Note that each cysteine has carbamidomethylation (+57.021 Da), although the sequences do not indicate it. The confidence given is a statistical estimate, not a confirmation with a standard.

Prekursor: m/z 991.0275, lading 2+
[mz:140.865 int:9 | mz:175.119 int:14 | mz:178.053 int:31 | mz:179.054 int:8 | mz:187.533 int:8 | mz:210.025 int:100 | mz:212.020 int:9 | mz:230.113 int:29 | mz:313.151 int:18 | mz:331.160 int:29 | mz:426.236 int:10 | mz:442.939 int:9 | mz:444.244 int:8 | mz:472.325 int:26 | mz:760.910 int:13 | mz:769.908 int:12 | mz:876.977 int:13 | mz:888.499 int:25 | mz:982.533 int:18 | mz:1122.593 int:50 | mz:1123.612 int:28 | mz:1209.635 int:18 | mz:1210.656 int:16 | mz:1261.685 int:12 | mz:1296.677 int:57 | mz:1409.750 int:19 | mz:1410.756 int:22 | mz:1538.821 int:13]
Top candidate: TQTIQLSSPHGPFDLAIR
Estimated confidence: 99%
Modifications: none
Elemental formula: C88H141N25O27
Cleavages seen: 10 of 17
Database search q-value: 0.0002
Neutral mass: 1980.040 Da
Order not fixed by the main ion series: T1-Q2, P9-H10, G11-D14, L15-I17
Ions assigned:
y1 175.119
b2 230.113
b3-H2O 313.151
b3 331.160
b4-H2O 426.236
b4 444.244
y4 472.325
y8 888.499
y10 1122.593
y11 1209.635
y12 1296.677
y13 1409.750
y13 M+1 1410.756

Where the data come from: Species listed for the study: Leishmania tarentolae and Trypanosoma cruzi cruzi. Protease used: trypsin. The mass spectrometer was Q Exactive.